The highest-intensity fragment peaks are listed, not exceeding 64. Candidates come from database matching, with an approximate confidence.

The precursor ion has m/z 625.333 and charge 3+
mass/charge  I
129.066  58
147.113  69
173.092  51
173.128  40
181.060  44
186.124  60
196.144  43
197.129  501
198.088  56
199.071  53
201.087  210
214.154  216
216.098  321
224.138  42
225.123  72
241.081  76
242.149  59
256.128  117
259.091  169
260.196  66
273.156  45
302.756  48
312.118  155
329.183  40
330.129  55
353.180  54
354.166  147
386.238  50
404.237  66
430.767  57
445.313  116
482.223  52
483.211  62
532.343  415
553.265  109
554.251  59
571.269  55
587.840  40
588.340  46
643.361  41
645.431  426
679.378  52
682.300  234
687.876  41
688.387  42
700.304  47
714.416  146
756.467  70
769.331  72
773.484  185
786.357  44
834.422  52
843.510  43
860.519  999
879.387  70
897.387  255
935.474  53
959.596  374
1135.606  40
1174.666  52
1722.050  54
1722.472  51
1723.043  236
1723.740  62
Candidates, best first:
1. QLEEAESQVSQLSK[Carbamidomethyl]IK (prob. 0.90)
PTMs: carbamidomethylation on K14
Molecular formula: C79H136N22O30
Calculated monoisotopic mass: 1872.9793 Da
Bonds covered: 12 of 15
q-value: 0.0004
Ions assigned:
147.113  y1
173.092  internal EA-CO
198.088  internal SQ-H2O
201.087  internal EA
214.154  a2
216.098  internal SQ
224.138  b2-H2O
225.123  b2-NH3
241.081  internal EE-H2O
242.149  b2
259.091  internal EE
260.196  y2
273.156  internal SK[Carbamidomethyl]
312.118  internal EEA-H2O
329.183  internal SQL
330.129  internal EEA
353.180  b3-H2O
354.166  b3-NH3
386.238  internal LSK[Carbamidomethyl]
430.767  y7++
445.313  y3
482.223  b4-H2O
483.211  b4-NH3
532.343  y4
553.265  b5-H2O
554.251  b5-NH3
571.269  b5
587.840  y10++
588.340  y10++ 13C
643.361  y11-H2O++
645.431  y5
679.378  y12-NH3++
682.300  b6-H2O
687.876  y12++
700.304  b6
756.467  y6-NH3
769.331  b7-H2O
773.484  y6
860.519  y7
897.387  b8-H2O
959.596  y8
1174.666  y10

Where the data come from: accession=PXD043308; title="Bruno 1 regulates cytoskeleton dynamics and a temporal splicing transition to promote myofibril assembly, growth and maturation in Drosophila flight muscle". Taxonomy: Drosophila melanogaster. The sample: material: flight muscle. The proteins had been digested by trypsin. The mass spectrometer used was Q Exactive HF, with HCD as the fragmentation method.